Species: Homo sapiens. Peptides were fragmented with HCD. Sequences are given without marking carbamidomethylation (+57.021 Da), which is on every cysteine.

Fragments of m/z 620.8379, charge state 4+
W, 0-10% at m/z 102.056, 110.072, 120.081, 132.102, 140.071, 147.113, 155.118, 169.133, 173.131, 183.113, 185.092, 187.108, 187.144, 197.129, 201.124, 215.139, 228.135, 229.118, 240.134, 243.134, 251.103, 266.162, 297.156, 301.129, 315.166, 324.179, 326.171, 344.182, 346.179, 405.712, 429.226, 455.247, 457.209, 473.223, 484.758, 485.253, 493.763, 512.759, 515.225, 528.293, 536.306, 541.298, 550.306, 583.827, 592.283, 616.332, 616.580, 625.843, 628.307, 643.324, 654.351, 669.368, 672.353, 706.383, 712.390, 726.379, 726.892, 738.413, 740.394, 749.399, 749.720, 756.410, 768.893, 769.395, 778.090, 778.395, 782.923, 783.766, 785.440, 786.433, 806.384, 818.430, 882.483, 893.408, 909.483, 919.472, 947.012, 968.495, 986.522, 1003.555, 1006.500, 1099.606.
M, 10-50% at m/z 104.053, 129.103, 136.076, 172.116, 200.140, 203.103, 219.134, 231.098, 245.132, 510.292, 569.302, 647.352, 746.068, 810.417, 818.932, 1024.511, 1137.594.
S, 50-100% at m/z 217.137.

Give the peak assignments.
132.10 [y1 +L], 219.13 [y2 +S], 510.29 [y4 +KY], 647.35 [y5 +H], 324.18 [y5 2+], 810.42 [y6 +Y], 405.71 [y6 2+], 909.48 [y7 +V], 455.25 [y7 2+], 1024.51 [y8 +D], 512.76 [y8 2+], 1137.59 [y9 +I], 569.30 [y9 2+], 625.84 [y10 2+ +I], 669.37 [y11 2+ +S], 726.38 [y12 2+ +N], 782.92 [y13 2+ +L], 882.48 [y15 2+ +KA], 947.01 [y16 2+ +E], 1003.56 [y17 2+ +L], 712.39 [y18 3+ +E], 746.07 [y19 3+ +T], 783.77 [y20 3+ +L], 245.13 [b2 +ML], 346.18 [b3 +T], 201.12 [y2-H2O], 1006.50 [y8-H2O], 457.21 [b4-H2O], 217.14 [a2], 616.33 [precursor-H2O 4+], 616.58 [precursor-NH3 4+], 187.14 [internal LT-CO], 197.13 [internal LT-H2O], 200.14 [internal KA], 203.10 [internal TE-CO], 215.14 [internal LT], 228.14 [internal LN], 229.12 [internal ID], 231.10 [internal TE], 243.13 [internal EL], 251.10 [internal YS], 266.16 [internal HK], 297.16 [internal LNS-H2O], 301.13 [internal YH], 315.17 [internal LNS], 326.17 [internal LTE-H2O], 344.18 [internal LTE], 429.23 [internal YHK], 473.22 [internal TELE], 515.23 [internal DVYH], 528.29 [internal VYHK], 102.06 [imm(E)], 104.05 [imm(M)], 110.07 [imm(H)], 136.08 [imm(Y)]

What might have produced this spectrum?
  MLTELEKALNSIIDVYHKYSL 0.99

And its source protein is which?
Protein S100-A8 (S100A8, P05109), residues 1 to 21.

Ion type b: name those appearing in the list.
b2 and b3.

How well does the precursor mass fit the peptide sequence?
Calculated m/z 620.8331 implies an error of +7.8 ppm.

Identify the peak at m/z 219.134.
The ion y2 gives the peak at m/z 219.134; it corresponds to the last 2 residues (SL), charge 1+.